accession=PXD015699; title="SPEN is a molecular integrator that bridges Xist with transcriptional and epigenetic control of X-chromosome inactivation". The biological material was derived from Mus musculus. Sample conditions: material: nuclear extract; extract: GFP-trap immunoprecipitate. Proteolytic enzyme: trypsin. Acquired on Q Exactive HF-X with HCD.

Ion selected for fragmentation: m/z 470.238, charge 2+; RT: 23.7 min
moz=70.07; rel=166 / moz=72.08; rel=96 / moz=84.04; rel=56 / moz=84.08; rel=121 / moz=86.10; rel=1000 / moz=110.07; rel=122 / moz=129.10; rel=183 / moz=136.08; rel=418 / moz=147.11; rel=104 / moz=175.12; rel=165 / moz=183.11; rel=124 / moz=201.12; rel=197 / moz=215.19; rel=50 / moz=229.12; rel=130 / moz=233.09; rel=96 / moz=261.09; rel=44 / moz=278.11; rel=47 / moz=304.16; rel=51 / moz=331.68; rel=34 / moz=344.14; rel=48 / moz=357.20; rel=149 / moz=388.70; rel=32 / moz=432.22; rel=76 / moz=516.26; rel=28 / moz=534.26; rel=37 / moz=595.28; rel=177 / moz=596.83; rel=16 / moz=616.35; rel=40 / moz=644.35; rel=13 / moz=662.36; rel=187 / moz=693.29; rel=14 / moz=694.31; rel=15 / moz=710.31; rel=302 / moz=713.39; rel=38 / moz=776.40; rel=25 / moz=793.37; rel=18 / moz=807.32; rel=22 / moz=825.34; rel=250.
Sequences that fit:
1) YNPRFDK (confidence 70%)
Precursor neutral mass: 938.461 Da
Assigned peaks: {"147.11": "y1", "662.36": "y5", "331.68": "y5^2", "776.40": "y6", "388.70": "y6^2", "278.11": "b2", "793.37": "b6", "129.10": "y1-H2O", "644.35": "y5-H2O", "261.09": "b2-NH3", "516.26": "int. PRFD", "70.07": "imm. P", "84.08": "imm. K-NH3", "136.08": "imm. Y"}
Probable co-eluting peptide: LDDYQER (2+), giving y1 175.12, b2 229.12, y2 304.16, b3 344.14, y3 432.22, y4 595.28, y5 710.31, y6 825.34